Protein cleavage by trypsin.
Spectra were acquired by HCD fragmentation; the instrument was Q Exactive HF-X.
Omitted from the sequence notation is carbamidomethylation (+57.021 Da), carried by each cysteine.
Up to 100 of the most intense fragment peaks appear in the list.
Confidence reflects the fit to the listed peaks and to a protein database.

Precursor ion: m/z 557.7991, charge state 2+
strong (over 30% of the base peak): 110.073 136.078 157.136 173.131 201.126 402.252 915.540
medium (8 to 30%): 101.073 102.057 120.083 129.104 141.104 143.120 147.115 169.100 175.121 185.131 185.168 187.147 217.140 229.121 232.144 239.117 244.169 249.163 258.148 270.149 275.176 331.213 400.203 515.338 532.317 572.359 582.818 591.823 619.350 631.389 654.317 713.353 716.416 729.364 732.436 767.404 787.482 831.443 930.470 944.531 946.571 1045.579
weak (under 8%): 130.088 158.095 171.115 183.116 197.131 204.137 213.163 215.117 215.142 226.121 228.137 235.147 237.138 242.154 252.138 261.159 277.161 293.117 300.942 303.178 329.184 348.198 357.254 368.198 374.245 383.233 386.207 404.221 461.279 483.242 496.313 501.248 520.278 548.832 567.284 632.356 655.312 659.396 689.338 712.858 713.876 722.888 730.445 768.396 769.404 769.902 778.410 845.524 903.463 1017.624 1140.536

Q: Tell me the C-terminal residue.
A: That is lysine (K).

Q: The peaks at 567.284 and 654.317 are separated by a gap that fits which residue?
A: The residue matching the gap of 87.033 is serine (S), residue mass 87.032.

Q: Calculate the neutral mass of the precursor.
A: Evaluating 2 × (m/z − 1.00728) gives 1113.584 Da.

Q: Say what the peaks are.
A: 102.057 = immonium E | 129.104 = y1-H2O | 130.088 = y1-NH3 | 136.078 = immonium Y | 147.115 = y1 | 157.136 = a2 | 185.131 = b2 | 204.137 = y2 | 258.148 = y3-NH3 | 275.176 = y3 | 348.198 = b3 | 386.207 = y4-H2O | 404.221 = y4 | 461.279 = b4 | 567.284 = y5 | 654.317 = y6 | 767.404 = y7 | 930.470 = y8

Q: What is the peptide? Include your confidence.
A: ALYLSYEAGK
P(correct): 99%

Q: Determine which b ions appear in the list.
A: b2, b3 and b4.